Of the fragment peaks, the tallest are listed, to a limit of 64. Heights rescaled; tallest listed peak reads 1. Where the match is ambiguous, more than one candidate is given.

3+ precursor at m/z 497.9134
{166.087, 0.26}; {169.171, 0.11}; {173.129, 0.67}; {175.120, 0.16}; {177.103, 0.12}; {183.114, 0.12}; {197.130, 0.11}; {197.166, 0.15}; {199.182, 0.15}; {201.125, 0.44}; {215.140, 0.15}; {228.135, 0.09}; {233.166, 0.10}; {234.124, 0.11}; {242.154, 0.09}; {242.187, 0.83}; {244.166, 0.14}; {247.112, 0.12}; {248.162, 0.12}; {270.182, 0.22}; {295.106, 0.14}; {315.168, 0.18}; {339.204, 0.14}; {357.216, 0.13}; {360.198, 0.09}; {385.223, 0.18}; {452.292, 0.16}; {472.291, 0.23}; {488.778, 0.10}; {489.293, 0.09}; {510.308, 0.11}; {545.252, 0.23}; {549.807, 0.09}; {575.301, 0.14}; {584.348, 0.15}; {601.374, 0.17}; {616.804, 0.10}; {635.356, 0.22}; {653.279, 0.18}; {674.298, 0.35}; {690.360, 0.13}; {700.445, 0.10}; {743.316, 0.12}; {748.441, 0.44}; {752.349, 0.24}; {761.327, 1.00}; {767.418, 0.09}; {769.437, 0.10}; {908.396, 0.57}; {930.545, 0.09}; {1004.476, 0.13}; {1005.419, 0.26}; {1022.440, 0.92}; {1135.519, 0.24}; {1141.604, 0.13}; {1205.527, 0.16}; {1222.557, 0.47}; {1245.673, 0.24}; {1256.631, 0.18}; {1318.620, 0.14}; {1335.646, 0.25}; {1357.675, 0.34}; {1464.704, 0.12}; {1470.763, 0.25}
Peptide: (cam)-VLSLNFSEC(cam)HTK
Probability correct: 0.85
Modifications: carbamidomethylation on the N-terminus and carbamidomethylation on C9; Mass error: -0.3 ppm; Source protein: Ras GTPase-activating protein-binding protein 2 (G3BP2, Q9UN86); Location: 65-76; Measured neutral mass: 1490.718 Da; Order not fixed by the main ion series: T11-K12
Annotation: 248.162 -> y2, 385.223 -> y3, 545.252 -> y4, 674.298 -> y5, 761.327 -> y6, 908.396 -> y7, 1022.440 -> y8, 1135.519 -> y9, 1222.557 -> y10, 1335.646 -> y11, 270.182 -> b2, 357.216 -> b3, 584.348 -> b5, 743.316 -> y6-18, 1005.419 -> y8-17, 1205.527 -> y10-17, 1318.620 -> y11-17, 339.204 -> b3-18, 452.292 -> b4-18, 242.187 -> a2, 173.129 -> int LS-28, 183.114 -> int LS-18, 201.125 -> int LS, 228.135 -> int LN, 315.168 -> int SLN

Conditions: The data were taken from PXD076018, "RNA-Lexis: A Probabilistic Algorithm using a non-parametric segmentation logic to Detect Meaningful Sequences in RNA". Sample source (organism): Homo sapiens. Digestion protease: trypsin. Note that the instrument was Orbitrap Exploris 480. Fragments with a clear isotope pattern were recalculated as singly charged ions.